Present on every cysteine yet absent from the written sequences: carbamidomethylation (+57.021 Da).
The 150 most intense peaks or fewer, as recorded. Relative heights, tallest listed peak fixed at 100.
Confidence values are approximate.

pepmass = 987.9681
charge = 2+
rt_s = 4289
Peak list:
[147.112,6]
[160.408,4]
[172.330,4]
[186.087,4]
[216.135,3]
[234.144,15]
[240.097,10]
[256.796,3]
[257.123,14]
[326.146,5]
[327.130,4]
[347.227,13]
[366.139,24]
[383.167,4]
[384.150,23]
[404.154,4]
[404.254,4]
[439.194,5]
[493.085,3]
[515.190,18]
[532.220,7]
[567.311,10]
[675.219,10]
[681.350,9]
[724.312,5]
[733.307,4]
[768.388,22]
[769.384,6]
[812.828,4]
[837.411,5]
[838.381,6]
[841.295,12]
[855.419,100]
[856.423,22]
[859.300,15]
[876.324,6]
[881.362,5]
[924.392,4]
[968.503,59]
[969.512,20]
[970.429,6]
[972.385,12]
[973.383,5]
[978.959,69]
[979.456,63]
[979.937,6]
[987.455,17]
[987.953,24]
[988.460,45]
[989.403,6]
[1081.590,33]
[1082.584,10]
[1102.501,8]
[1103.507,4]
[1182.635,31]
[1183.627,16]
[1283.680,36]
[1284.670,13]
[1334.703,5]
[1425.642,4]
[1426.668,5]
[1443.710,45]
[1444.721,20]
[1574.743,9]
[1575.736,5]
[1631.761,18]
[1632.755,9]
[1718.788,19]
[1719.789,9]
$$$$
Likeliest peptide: QGASGMCTTLISSNGYLSK (99%)
Protein match: Polymeric immunoglobulin receptor (Pigr, O70570) | Residues: 58-76 | Order taken from the database: Q1-G2, G15-Y16
Interpreted peaks:
- 147.112: y1
- 234.144: y2
- 347.227: y3
- 567.311: y5
- 681.350: y6
- 768.388: y7
- 855.419: y8
- 968.503: y9
- 1081.590: y10
- 1182.635: y11
- 1283.680: y12
- 1443.710: y13
- 1574.743: y14
- 1631.761: y15
- 1718.788: y16
- 186.087: b2
- 257.123: b3
- 532.220: b6
- 216.135: y2-H2O
- 837.411: y8-H2O
- 1426.668: y13-NH3
- 240.097: b3-NH3
- 326.146: b4-H2O
- 327.130: b4-NH3
- 383.167: b5-H2O
- 384.150: b5-NH3
- 515.190: b6-NH3
- 675.219: b7-NH3
- 876.324: b9-H2O
- 1102.501: b11-H2O
- 978.959: precursor-H2O^2
- 856.423: y8+i
- 969.512: y9+i
- 979.456: precursor-H2O^2+i
- 1103.507: b11-H2O+i
- 1444.721: y13+i
- 1575.736: y14+i
- 1632.755: y15+i
- 1719.789: y16+i

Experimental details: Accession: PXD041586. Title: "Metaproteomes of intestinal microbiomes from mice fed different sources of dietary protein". Recorded for this sample: strain: C57BL/6J; material: feces; treatment: 20% casein protein diet. Protease: trypsin. Fragmentation: HCD; instrument: Q Exactive HF.